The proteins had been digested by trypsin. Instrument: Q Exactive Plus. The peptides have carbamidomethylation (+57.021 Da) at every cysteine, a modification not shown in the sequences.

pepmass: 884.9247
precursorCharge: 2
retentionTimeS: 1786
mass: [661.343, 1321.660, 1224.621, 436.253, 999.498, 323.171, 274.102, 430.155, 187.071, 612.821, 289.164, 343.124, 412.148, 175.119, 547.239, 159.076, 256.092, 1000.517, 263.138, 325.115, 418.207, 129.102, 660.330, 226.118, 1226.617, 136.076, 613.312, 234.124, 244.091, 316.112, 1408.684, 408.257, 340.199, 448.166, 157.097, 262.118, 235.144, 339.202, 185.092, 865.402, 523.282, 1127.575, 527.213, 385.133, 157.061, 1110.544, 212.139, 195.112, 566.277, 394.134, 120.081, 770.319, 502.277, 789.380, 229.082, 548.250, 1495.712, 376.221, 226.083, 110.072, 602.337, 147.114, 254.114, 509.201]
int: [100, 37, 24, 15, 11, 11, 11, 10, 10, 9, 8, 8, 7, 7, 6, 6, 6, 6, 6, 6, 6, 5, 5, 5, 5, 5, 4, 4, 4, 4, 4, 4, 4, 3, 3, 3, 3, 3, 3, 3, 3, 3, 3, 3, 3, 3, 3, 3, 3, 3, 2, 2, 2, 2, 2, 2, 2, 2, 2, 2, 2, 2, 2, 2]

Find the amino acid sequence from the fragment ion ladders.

The precursor appears at m/z 884.9247 with charge 2+; its neutral mass is 1767.835 Da.

Starting from water plus a proton (19.018), the y series reads from the C-terminus:
y1 175.119: +156.101 = R
y2 289.164: +114.045 = N
y3 418.207: +129.043 = E
y4 547.239: +129.032 = E
y5 660.330: +113.091 = L/I
y6 789.380: +129.050 = E
y8 999.498: +210.118 = possibly L/I + P (order not shown)
y9 1127.575: +128.077 = Q
y10 1224.621: +97.046 = P
y11 1321.660: +97.039 = P
y12 1408.684: +87.024 = S
y13 1495.712: +87.028 = S
End of the y ladder to MH+: 273.13 = possibly C(+57.02) + L/I, or S + W (order not shown)

Stepping through the b ions from the N-terminus, beginning from a proton (1.007):
b 187.071: +186.064 = possibly W, or A + D, or E + G (order not shown)
b 274.102: +87.031 = S
b 448.166: +174.064 = maybe S + S
b 770.319: +322.153 = an open gap

Combined: <186.064>SSSPPQ<210.118>ELEENR. These steps give only the mass of each gap. L is written for L/I.

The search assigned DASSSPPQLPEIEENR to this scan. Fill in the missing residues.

DA weighs 186.064, for the gap of 186.064.
LP weighs 210.137, for the gap of 210.118.
Whole peptide: calculated 1767.828 Da, measured 1767.835.

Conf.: secure
Identified fragments:
y1 +R: 175.12
y2 +N: 289.16
y3 +E: 418.21
y4 +E: 547.24
y5 +I: 660.33
y6 +E: 789.38
y8 +LP: 999.50
y9 +Q: 1127.58
y10 +P: 1224.62
y10++: 612.82
y11 +P: 1321.66
y11++: 661.34
y12 +S: 1408.68
y13 +S: 1495.71
b2 +DA: 187.07
b3 +S: 274.10
b5 +SS: 448.17
b8 +PPQ: 770.32
y9-NH3: 1110.54
b3-H2O: 256.09
b4-H2O: 343.12
b5-H2O: 430.16
b6-H2O: 527.21
b9-H2O: 865.40
a2: 159.08
SP-CO internal: 157.10
SP internal: 185.09
PP internal: 195.11
EN-H2O internal: 226.08
PQ internal: 226.12
EN internal: 244.09
PPQ internal: 323.17
PQL internal: 339.20
PPQL internal: 436.25